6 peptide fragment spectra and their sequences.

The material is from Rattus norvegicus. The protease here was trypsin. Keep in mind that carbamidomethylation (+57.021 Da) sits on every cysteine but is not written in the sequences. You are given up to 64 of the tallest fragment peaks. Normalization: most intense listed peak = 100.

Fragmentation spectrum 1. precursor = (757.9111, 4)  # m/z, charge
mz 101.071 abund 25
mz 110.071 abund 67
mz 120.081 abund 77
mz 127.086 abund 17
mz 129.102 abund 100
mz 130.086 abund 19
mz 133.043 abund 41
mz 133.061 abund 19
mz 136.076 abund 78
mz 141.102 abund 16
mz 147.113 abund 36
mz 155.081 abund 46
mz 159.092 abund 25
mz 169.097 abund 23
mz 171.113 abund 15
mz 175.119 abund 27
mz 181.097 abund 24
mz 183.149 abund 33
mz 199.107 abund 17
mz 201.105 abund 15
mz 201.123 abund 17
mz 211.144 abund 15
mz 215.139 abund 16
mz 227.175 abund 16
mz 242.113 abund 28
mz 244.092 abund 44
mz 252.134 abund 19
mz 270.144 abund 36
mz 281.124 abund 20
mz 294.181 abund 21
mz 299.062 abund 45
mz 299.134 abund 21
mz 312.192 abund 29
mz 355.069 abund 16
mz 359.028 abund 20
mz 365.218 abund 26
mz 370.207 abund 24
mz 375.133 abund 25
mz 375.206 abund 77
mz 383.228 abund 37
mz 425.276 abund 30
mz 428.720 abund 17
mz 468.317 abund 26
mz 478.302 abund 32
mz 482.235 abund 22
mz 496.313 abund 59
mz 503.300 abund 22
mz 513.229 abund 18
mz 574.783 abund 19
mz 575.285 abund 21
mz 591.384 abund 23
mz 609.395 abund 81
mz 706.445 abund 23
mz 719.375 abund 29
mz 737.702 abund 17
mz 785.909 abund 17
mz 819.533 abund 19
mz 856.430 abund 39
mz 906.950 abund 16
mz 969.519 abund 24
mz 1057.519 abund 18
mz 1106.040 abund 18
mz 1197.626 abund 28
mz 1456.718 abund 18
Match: APTIILPLPGSGVDQLCVDILHSEKPMK
Match confidence: confident
Lower-ranked matches: none close
Elemental formula: C135H226N34O40S2
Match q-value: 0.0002
Assignments:
mz 101.071 abund 25 [Imm-Q]
mz 110.071 abund 67 [Imm-H]
mz 120.081 abund 77 [unknown]
mz 127.086 abund 17 [internal-PG-CO]
mz 129.102 abund 100 [y1-H2O]
mz 130.086 abund 19 [y1-NH3]
mz 133.043 abund 41 [Imm-C(cam)]
mz 133.061 abund 19 [unknown]
mz 136.076 abund 78 [unknown]
mz 141.102 abund 16 [a2]
mz 147.113 abund 36 [y1]
mz 155.081 abund 46 [internal-PG]
mz 159.092 abund 25 [unknown]
mz 169.097 abund 23 [b2]
mz 171.113 abund 15 [internal-PT-CO]
mz 175.119 abund 27 [unknown]
mz 181.097 abund 24 [internal-PT-H2O]
mz 183.149 abund 33 [internal-LP-CO]
mz 199.107 abund 17 [internal-PT]
mz 201.105 abund 15 [unknown]
mz 201.123 abund 17 [unknown]
mz 211.144 abund 15 [internal-LP]
mz 215.139 abund 16 [internal-TI]
mz 227.175 abund 16 [internal-II]
mz 242.113 abund 28 [internal-PGS]
mz 244.092 abund 44 [internal-DQ]
mz 252.134 abund 19 [b3-H2O]
mz 270.144 abund 36 [b3]
mz 281.124 abund 20 [unknown]
mz 294.181 abund 21 [internal-PTI-H2O]
mz 299.062 abund 45 [unknown]
mz 299.134 abund 21 [internal-PGSG]
mz 312.192 abund 29 [internal-PTI]
mz 355.069 abund 16 [unknown]
mz 359.028 abund 20 [unknown]
mz 365.218 abund 26 [b4-H2O]
mz 370.207 abund 24 [unknown]
mz 375.133 abund 25 [internal-CVD]
mz 375.206 abund 77 [y3]
mz 383.228 abund 37 [b4]
mz 425.276 abund 30 [internal-PTII]
mz 428.720 abund 17 [y7++]
mz 468.317 abund 26 [a5]
mz 478.302 abund 32 [b5-H2O]
mz 482.235 abund 22 [internal-HSEK]
mz 496.313 abund 59 [b5]
mz 503.300 abund 22 [y4]
mz 513.229 abund 18 [internal-PGSGVD]
mz 574.783 abund 19 [unknown]
mz 575.285 abund 21 [unknown]
mz 591.384 abund 23 [b6-H2O]
mz 609.395 abund 81 [b6]
mz 706.445 abund 23 [b7]
mz 719.375 abund 29 [y6]
mz 737.702 abund 17 [unknown]
mz 785.909 abund 17 [unknown]
mz 819.533 abund 19 [b8]
mz 856.430 abund 39 [y7]
mz 906.950 abund 16 [y15++]
mz 969.519 abund 24 [y8]
mz 1057.519 abund 18 [unknown]
mz 1106.040 abund 18 [unknown]
mz 1197.626 abund 28 [y10]
mz 1456.718 abund 18 [y12]

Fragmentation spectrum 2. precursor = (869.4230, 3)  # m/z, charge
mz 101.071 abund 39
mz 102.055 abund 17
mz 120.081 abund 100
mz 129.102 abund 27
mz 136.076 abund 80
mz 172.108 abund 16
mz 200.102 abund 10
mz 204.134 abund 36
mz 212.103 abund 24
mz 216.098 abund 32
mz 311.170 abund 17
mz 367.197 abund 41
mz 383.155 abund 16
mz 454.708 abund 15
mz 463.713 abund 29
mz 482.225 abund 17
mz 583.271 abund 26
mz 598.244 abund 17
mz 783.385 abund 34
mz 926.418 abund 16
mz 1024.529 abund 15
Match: QAAETDVQTLFSQYLQSLTDYGK
Match confidence: fairly confident
Lower-ranked matches: none close
Elemental formula: C115H176N28O41
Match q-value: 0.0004
Assignments:
mz 101.071 abund 39 [a1]
mz 102.055 abund 17 [Imm-E]
mz 120.081 abund 100 [Imm-F]
mz 129.102 abund 27 [y1-H2O]
mz 136.076 abund 80 [Imm-Y]
mz 172.108 abund 16 [a2]
mz 200.102 abund 10 [b2]
mz 204.134 abund 36 [y2]
mz 212.103 abund 24 [unknown]
mz 216.098 abund 32 [internal-SQ]
mz 311.170 abund 17 [unknown]
mz 367.197 abund 41 [y3]
mz 383.155 abund 16 [b4-NH3]
mz 454.708 abund 15 [unknown]
mz 463.713 abund 29 [unknown]
mz 482.225 abund 17 [y4]
mz 583.271 abund 26 [y5]
mz 598.244 abund 17 [b6-H2O]
mz 783.385 abund 34 [y7]
mz 926.418 abund 16 [b9-H2O]
mz 1024.529 abund 15 [y9]

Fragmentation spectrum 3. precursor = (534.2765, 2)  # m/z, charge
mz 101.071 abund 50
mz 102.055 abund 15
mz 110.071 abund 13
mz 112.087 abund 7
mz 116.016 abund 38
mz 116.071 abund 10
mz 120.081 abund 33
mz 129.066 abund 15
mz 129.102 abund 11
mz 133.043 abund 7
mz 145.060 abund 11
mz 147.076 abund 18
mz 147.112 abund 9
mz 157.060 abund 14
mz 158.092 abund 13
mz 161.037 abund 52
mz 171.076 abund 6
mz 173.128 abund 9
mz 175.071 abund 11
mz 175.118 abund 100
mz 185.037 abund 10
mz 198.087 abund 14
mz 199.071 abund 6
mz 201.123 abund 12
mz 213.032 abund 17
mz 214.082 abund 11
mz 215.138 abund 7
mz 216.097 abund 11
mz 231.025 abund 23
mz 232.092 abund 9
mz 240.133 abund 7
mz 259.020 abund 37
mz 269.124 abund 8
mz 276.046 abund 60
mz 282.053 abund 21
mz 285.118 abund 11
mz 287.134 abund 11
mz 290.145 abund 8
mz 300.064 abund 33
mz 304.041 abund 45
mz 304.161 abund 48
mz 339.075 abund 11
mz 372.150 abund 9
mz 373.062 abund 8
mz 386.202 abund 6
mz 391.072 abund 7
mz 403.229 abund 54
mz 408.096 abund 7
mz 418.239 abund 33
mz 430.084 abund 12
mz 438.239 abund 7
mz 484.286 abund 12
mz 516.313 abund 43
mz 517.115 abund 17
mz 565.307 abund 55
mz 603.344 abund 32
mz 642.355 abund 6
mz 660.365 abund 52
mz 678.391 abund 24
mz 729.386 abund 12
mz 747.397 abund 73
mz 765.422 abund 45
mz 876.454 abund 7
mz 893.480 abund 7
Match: SSQSLFGSVR
Match confidence: confident
Lower-ranked matches: none close
Elemental formula: C45H74N14O16
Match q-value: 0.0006
Assignments:
mz 101.071 abund 50 [Imm-Q]
mz 102.055 abund 15 [unknown]
mz 110.071 abund 13 [unknown]
mz 112.087 abund 7 [Imm-R-NH3]
mz 116.016 abund 38 [unknown]
mz 116.071 abund 10 [unknown]
mz 120.081 abund 33 [Imm-F]
mz 129.066 abund 15 [unknown]
mz 129.102 abund 11 [unknown]
mz 133.043 abund 7 [unknown]
mz 145.060 abund 11 [unknown]
mz 147.076 abund 18 [a2]
mz 147.112 abund 9 [unknown]
mz 157.060 abund 14 [b2-H2O]
mz 158.092 abund 13 [y1-NH3]
mz 161.037 abund 52 [unknown]
mz 171.076 abund 6 [unknown]
mz 173.128 abund 9 [unknown]
mz 175.071 abund 11 [b2]
mz 175.118 abund 100 [y1]
mz 185.037 abund 10 [unknown]
mz 198.087 abund 14 [unknown]
mz 199.071 abund 6 [unknown]
mz 201.123 abund 12 [unknown]
mz 213.032 abund 17 [unknown]
mz 214.082 abund 11 [unknown]
mz 215.138 abund 7 [unknown]
mz 216.097 abund 11 [unknown]
mz 231.025 abund 23 [unknown]
mz 232.092 abund 9 [unknown]
mz 240.133 abund 7 [unknown]
mz 259.020 abund 37 [unknown]
mz 269.124 abund 8 [unknown]
mz 276.046 abund 60 [unknown]
mz 282.053 abund 21 [unknown]
mz 285.118 abund 11 [b3-H2O]
mz 287.134 abund 11 [unknown]
mz 290.145 abund 8 [unknown]
mz 300.064 abund 33 [unknown]
mz 304.041 abund 45 [unknown]
mz 304.161 abund 48 [unknown]
mz 339.075 abund 11 [unknown]
mz 372.150 abund 9 [b4-H2O]
mz 373.062 abund 8 [unknown]
mz 386.202 abund 6 [unknown]
mz 391.072 abund 7 [unknown]
mz 403.229 abund 54 [unknown]
mz 408.096 abund 7 [unknown]
mz 418.239 abund 33 [y4]
mz 430.084 abund 12 [unknown]
mz 438.239 abund 7 [y8-H2O++]
mz 484.286 abund 12 [unknown]
mz 516.313 abund 43 [unknown]
mz 517.115 abund 17 [unknown]
mz 565.307 abund 55 [y5]
mz 603.344 abund 32 [unknown]
mz 642.355 abund 6 [unknown]
mz 660.365 abund 52 [unknown]
mz 678.391 abund 24 [y6]
mz 729.386 abund 12 [unknown]
mz 747.397 abund 73 [unknown]
mz 765.422 abund 45 [y7]
mz 876.454 abund 7 [y8-NH3]
mz 893.480 abund 7 [y8]

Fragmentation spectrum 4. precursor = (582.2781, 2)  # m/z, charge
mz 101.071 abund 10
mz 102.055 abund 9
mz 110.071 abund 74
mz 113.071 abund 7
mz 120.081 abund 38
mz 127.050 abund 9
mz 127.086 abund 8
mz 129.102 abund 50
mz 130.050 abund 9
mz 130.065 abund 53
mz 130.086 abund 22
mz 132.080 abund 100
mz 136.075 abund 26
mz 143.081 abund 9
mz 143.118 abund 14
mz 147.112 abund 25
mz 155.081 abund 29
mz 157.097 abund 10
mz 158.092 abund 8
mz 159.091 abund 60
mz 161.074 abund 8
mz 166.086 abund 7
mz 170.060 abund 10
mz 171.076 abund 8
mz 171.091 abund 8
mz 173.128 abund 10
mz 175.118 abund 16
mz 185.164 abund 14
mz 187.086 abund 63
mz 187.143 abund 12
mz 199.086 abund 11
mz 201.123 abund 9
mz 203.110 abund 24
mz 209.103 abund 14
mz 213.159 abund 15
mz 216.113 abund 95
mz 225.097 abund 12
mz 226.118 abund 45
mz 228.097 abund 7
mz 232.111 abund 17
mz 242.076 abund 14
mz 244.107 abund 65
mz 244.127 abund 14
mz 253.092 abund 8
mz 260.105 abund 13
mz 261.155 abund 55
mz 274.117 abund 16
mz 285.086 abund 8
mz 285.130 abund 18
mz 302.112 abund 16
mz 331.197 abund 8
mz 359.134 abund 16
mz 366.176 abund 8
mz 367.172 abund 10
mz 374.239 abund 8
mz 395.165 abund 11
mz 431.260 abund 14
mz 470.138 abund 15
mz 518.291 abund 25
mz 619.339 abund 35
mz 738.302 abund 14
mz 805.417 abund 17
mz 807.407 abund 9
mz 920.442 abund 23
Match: GWDWTSGINK
Match confidence: confident
Lower-ranked matches: none close
Elemental formula: C53H74N14O16
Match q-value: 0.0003
Assignments:
mz 101.071 abund 10 [unknown]
mz 102.055 abund 9 [unknown]
mz 110.071 abund 74 [unknown]
mz 113.071 abund 7 [unknown]
mz 120.081 abund 38 [unknown]
mz 127.050 abund 9 [unknown]
mz 127.086 abund 8 [unknown]
mz 129.102 abund 50 [y1-H2O]
mz 130.050 abund 9 [unknown]
mz 130.065 abund 53 [unknown]
mz 130.086 abund 22 [y1-NH3]
mz 132.080 abund 100 [unknown]
mz 136.075 abund 26 [unknown]
mz 143.081 abund 9 [unknown]
mz 143.118 abund 14 [unknown]
mz 147.112 abund 25 [y1]
mz 155.081 abund 29 [unknown]
mz 157.097 abund 10 [unknown]
mz 158.092 abund 8 [unknown]
mz 159.091 abund 60 [Imm-W]
mz 161.074 abund 8 [unknown]
mz 166.086 abund 7 [unknown]
mz 170.060 abund 10 [unknown]
mz 171.076 abund 8 [unknown]
mz 171.091 abund 8 [unknown]
mz 173.128 abund 10 [unknown]
mz 175.118 abund 16 [unknown]
mz 185.164 abund 14 [unknown]
mz 187.086 abund 63 [unknown]
mz 187.143 abund 12 [unknown]
mz 199.086 abund 11 [unknown]
mz 201.123 abund 9 [unknown]
mz 203.110 abund 24 [unknown]
mz 209.103 abund 14 [unknown]
mz 213.159 abund 15 [unknown]
mz 216.113 abund 95 [a2]
mz 225.097 abund 12 [unknown]
mz 226.118 abund 45 [unknown]
mz 228.097 abund 7 [unknown]
mz 232.111 abund 17 [unknown]
mz 242.076 abund 14 [unknown]
mz 244.107 abund 65 [b2]
mz 244.127 abund 14 [y2-NH3]
mz 253.092 abund 8 [unknown]
mz 260.105 abund 13 [unknown]
mz 261.155 abund 55 [y2]
mz 274.117 abund 16 [unknown]
mz 285.086 abund 8 [unknown]
mz 285.130 abund 18 [unknown]
mz 302.112 abund 16 [unknown]
mz 331.197 abund 8 [unknown]
mz 359.134 abund 16 [b3]
mz 366.176 abund 8 [unknown]
mz 367.172 abund 10 [unknown]
mz 374.239 abund 8 [y3]
mz 395.165 abund 11 [unknown]
mz 431.260 abund 14 [y4]
mz 470.138 abund 15 [unknown]
mz 518.291 abund 25 [y5]
mz 619.339 abund 35 [y6]
mz 738.302 abund 14 [unknown]
mz 805.417 abund 17 [y7]
mz 807.407 abund 9 [unknown]
mz 920.442 abund 23 [y8]

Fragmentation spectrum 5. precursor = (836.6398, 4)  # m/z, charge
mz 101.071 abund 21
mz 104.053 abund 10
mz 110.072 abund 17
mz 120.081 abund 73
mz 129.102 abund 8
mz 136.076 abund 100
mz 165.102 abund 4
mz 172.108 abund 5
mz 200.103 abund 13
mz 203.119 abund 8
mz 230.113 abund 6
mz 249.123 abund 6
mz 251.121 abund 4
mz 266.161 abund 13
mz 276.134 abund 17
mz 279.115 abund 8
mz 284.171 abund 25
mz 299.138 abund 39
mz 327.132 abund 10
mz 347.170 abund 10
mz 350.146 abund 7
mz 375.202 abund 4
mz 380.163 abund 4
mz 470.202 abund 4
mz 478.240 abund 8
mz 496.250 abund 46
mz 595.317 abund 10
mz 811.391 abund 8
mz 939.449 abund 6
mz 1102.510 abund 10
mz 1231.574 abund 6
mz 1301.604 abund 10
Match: YYGGGYGSTQATFMVFQALAQYQTDVPDHK
Match confidence: fairly confident
Lower-ranked matches: none close
Elemental formula: C152H215N37O47S
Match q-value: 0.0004
Assignments:
mz 101.071 abund 21 [Imm-Q]
mz 104.053 abund 10 [Imm-M]
mz 110.072 abund 17 [Imm-H]
mz 120.081 abund 73 [Imm-F]
mz 129.102 abund 8 [y1-H2O]
mz 136.076 abund 100 [Imm-Y]
mz 165.102 abund 4 [unknown]
mz 172.108 abund 5 [unknown]
mz 200.103 abund 13 [y3++]
mz 203.119 abund 8 [unknown]
mz 230.113 abund 6 [internal-TQ]
mz 249.123 abund 6 [internal-TF]
mz 251.121 abund 4 [internal-FM-CO]
mz 266.161 abund 13 [y2-H2O]
mz 276.134 abund 17 [internal-FQ]
mz 279.115 abund 8 [internal-FM]
mz 284.171 abund 25 [y2]
mz 299.138 abund 39 [a2]
mz 327.132 abund 10 [b2]
mz 347.170 abund 10 [internal-FQA]
mz 350.146 abund 7 [internal-PDH]
mz 375.202 abund 4 [internal-VFQ]
mz 380.163 abund 4 [internal-TFM]
mz 470.202 abund 4 [unknown]
mz 478.240 abund 8 [y4-H2O]
mz 496.250 abund 46 [y4]
mz 595.317 abund 10 [y5]
mz 811.391 abund 8 [y7]
mz 939.449 abund 6 [y8]
mz 1102.510 abund 10 [y9]
mz 1231.574 abund 6 [unknown]
mz 1301.604 abund 10 [y11]

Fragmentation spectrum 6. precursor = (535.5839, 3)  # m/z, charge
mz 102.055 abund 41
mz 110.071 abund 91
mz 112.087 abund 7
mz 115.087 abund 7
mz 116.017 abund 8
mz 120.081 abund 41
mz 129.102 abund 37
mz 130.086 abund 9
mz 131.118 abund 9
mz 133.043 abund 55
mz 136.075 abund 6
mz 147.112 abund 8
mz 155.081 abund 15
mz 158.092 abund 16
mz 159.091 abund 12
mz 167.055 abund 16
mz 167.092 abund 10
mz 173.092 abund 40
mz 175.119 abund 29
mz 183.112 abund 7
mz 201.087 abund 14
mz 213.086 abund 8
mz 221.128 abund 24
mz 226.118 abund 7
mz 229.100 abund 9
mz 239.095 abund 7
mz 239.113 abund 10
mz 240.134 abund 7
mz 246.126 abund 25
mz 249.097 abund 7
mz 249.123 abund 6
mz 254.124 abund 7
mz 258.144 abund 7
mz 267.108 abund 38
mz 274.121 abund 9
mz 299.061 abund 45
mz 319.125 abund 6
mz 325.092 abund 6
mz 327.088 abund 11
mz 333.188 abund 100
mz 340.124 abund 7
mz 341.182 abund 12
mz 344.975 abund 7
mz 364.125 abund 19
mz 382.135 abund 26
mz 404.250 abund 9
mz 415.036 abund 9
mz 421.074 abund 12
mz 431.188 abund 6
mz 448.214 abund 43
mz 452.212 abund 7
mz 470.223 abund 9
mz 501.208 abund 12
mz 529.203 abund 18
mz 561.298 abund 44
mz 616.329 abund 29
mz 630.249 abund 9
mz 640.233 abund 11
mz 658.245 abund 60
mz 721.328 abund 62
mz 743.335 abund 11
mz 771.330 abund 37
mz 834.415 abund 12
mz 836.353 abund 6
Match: HEDFELLCLDGTR
Match confidence: confident
Lower-ranked matches: none close
Elemental formula: C68H105N19O24S
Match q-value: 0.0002
Assignments:
mz 102.055 abund 41 [Imm-E]
mz 110.071 abund 91 [Imm-H]
mz 112.087 abund 7 [Imm-R-NH3]
mz 115.087 abund 7 [unknown]
mz 116.017 abund 8 [unknown]
mz 120.081 abund 41 [Imm-F]
mz 129.102 abund 37 [unknown]
mz 130.086 abund 9 [unknown]
mz 131.118 abund 9 [unknown]
mz 133.043 abund 55 [Imm-C(cam)]
mz 136.075 abund 6 [unknown]
mz 147.112 abund 8 [unknown]
mz 155.081 abund 15 [unknown]
mz 158.092 abund 16 [y1-NH3]
mz 159.091 abund 12 [unknown]
mz 167.055 abund 16 [unknown]
mz 167.092 abund 10 [unknown]
mz 173.092 abund 40 [unknown]
mz 175.119 abund 29 [y1]
mz 183.112 abund 7 [unknown]
mz 201.087 abund 14 [unknown]
mz 213.086 abund 8 [unknown]
mz 221.128 abund 24 [unknown]
mz 226.118 abund 7 [unknown]
mz 229.100 abund 9 [unknown]
mz 239.095 abund 7 [unknown]
mz 239.113 abund 10 [a2]
mz 240.134 abund 7 [unknown]
mz 246.126 abund 25 [internal-LC-CO]
mz 249.097 abund 7 [b2-H2O]
mz 249.123 abund 6 [unknown]
mz 254.124 abund 7 [unknown]
mz 258.144 abund 7 [unknown]
mz 267.108 abund 38 [b2]
mz 274.121 abund 9 [internal-LC]
mz 299.061 abund 45 [unknown]
mz 319.125 abund 6 [unknown]
mz 325.092 abund 6 [unknown]
mz 327.088 abund 11 [unknown]
mz 333.188 abund 100 [y3]
mz 340.124 abund 7 [unknown]
mz 341.182 abund 12 [unknown]
mz 344.975 abund 7 [unknown]
mz 364.125 abund 19 [b3-H2O]
mz 382.135 abund 26 [b3]
mz 404.250 abund 9 [unknown]
mz 415.036 abund 9 [unknown]
mz 421.074 abund 12 [unknown]
mz 431.188 abund 6 [y4-NH3]
mz 448.214 abund 43 [y4]
mz 452.212 abund 7 [unknown]
mz 470.223 abund 9 [unknown]
mz 501.208 abund 12 [a4]
mz 529.203 abund 18 [b4]
mz 561.298 abund 44 [y5]
mz 616.329 abund 29 [unknown]
mz 630.249 abund 9 [a5]
mz 640.233 abund 11 [b5-H2O]
mz 658.245 abund 60 [b5]
mz 721.328 abund 62 [y6]
mz 743.335 abund 11 [a6]
mz 771.330 abund 37 [b6]
mz 834.415 abund 12 [y7]
mz 836.353 abund 6 [unknown]